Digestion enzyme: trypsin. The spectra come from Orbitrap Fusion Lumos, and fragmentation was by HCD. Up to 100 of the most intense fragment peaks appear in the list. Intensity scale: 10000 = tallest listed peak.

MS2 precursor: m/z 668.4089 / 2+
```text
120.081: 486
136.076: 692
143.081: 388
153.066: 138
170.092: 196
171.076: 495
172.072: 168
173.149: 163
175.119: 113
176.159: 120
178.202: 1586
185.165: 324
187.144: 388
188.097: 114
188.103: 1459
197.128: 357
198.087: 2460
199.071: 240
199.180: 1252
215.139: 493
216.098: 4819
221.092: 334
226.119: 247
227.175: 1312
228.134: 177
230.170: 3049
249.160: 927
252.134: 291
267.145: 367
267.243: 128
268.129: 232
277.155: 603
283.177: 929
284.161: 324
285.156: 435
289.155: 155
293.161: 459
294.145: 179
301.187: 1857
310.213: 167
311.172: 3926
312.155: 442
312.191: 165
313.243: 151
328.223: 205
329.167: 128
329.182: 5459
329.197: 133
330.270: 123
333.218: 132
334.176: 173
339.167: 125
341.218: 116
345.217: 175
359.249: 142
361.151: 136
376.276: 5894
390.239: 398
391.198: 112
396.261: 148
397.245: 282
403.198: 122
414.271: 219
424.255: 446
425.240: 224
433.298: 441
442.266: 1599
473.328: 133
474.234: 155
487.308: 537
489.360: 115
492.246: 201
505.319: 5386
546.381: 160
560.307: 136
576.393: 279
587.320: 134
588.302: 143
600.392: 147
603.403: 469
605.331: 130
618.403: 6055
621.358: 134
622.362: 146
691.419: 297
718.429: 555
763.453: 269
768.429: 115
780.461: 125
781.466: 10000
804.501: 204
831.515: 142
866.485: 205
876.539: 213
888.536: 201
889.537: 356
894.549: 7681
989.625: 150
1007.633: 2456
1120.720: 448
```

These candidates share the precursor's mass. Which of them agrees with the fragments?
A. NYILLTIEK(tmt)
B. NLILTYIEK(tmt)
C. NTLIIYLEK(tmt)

Best fit: C
Looking at matched b and y ions, we get 4 for A, 6 for B and 10 for C.

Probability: 99%
Annotated peaks: 376.276: y1 | 505.319: y2 | 618.403: y3 | 781.466: y4 | 894.549: y5 | 1007.633: y6 | 1120.720: y7 | 216.098: b2 | 329.182: b3 | 442.266: b4 | 359.249: y1-NH3 | 487.308: y2-H2O | 600.392: y3-H2O | 763.453: y4-H2O | 876.539: y5-H2O | 989.625: y6-H2O | 198.087: b2-H2O | 199.071: b2-NH3 | 311.172: b3-H2O | 312.155: b3-NH3 | 424.255: b4-H2O | 425.240: b4-NH3 | 188.103: a2 | 301.187: a3 | 414.271: a4 | 187.144: internal TL-CO | 197.128: internal TL-H2O | 199.180: internal LI-CO | 215.139: internal TL | 227.175: internal LI | 249.160: internal IY-CO | 277.155: internal IY | 310.213: internal TLI-H2O | 328.223: internal TLI | 390.239: internal IIY | 136.076: Y immonium | 230.170: tag ion